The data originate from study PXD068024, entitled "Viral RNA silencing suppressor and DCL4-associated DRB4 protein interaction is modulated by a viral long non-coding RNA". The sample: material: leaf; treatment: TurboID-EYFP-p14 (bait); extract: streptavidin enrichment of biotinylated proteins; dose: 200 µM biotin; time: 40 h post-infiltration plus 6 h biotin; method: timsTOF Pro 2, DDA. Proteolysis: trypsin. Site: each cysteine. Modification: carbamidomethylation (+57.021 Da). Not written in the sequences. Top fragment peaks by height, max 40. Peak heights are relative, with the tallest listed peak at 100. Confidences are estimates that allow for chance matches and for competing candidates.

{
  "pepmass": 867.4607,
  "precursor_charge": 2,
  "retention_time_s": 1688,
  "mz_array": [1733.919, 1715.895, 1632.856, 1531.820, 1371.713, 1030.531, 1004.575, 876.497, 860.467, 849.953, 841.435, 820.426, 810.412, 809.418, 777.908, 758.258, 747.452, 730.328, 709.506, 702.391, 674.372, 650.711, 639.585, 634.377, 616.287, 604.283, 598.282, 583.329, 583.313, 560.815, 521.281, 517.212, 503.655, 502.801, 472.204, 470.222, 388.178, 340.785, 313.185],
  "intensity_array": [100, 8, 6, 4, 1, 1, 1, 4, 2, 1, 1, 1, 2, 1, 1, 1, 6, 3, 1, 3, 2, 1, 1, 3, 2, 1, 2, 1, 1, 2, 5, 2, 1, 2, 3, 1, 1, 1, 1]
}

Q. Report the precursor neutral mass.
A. The neutral mass is 1732.907 Da, from (m/z − 1.00728) × 2.

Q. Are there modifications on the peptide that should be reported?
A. Negative.

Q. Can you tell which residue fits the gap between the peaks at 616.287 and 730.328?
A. That is a gap of 114.041, so it matches asparagine (N) (residue mass 114.043).

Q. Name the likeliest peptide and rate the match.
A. TTQGEVNKELLQAFR (0.99)

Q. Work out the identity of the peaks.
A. 313.185 internal LQA, 388.178 b(4), 502.801 y(8)^2, 521.281 y(4), 598.282 b(6)-H2O, 616.287 b(6), 634.377 y(5), 702.391 y(12)^2, 730.328 b(7), 747.452 y(6), 876.497 y(7), 1004.575 y(8), 1531.820 y(13), 1632.856 y(14), 1733.919 precursor

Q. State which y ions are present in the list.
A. y4, y5, y6, y7, y8, y12, y13 and y14.

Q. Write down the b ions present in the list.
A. b4, b6 and b7.

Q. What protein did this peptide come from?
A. Cell division cycle and apoptosis regulator protein 1 (LOC104220793, A0A1U7VYJ3, Nicotiana sylvestris), residues 1316 to 1330; number of other genes with the same peptide: 2.

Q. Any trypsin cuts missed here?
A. Yes: after K8 (1 in all).